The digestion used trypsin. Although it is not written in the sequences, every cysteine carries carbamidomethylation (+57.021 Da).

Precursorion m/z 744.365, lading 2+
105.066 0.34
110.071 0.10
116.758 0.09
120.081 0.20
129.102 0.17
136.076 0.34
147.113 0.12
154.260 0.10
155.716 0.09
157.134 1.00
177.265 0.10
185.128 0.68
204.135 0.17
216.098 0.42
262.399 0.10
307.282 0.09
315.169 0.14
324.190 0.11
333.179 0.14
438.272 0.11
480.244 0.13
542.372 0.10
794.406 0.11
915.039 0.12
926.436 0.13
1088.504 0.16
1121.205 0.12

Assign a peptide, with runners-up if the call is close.
ALSQYMNSLFEGK
Confidence: firm

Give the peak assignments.
120.08 → Imm-F
129.10 → y1-H2O
136.08 → Imm-Y
147.11 → y1
157.13 → a2
185.13 → b2
204.14 → y2
216.10 → internal SQ
315.17 → y3-H2O
333.18 → y3
480.24 → y4
794.41 → y7
1088.50 → y9

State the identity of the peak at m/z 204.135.
m/z: 204.135 | Ion: y2 | Description: the last 2 residues (GK), charge 1+